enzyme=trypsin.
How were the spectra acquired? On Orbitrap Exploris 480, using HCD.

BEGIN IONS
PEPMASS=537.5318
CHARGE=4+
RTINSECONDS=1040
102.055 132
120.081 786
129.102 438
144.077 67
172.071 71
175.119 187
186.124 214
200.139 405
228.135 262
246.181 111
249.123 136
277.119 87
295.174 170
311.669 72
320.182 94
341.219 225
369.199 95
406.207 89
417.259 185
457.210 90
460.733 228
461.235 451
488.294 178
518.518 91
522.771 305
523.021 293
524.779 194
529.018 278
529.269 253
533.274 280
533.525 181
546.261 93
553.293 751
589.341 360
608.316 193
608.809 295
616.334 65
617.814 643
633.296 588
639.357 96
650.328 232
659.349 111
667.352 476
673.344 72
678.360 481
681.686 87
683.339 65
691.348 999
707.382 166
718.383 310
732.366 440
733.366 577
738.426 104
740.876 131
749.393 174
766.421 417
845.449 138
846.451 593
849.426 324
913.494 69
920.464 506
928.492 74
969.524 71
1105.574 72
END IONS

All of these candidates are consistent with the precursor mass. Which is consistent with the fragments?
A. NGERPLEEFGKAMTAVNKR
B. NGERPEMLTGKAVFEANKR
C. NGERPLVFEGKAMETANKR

Result: C, NGERPLVFEGKAMETANKR. Matched b and y ions per candidate: 9 for A, 8 for B and 25 for C.

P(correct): 99%
Peaks accounted for: imm E (102.055); imm F (120.081); a2 (144.077); b2 (172.071); y1 (175.119); internal GK (186.124); internal KA (200.139); internal FE-28 (249.123); internal FE (277.119); y5^2 (295.174); y10^3 (369.199); y3 (417.259); b4 (457.210); y8^2 (460.733); y12^3 (461.235); y4 (488.294); y9^2 (524.779); precursor-17^4 (533.274); precursor-17^4 iso1 (533.525); y10^2 (553.293); y5 (589.341); y11-18^2 (608.809); y16^3 (616.334); y11^2 (617.814); a6 (639.357); b6-17 (650.328); y17^3 (659.349); b6 (667.352); y18^3 (678.360); y12^2 (691.348); y6 (718.383); y13-17^2 (732.366); a7 (738.426); y13^2 (740.876); b7-17 (749.393); b7 (766.421); y7 (849.426); b8 (913.494); y8 (920.464); y10 (1105.574)
Likely also present: NLLVSGANER (2+), giving b2 (228.135); b3 (341.219); y5 (546.261); y6 (633.296); y8 (845.449)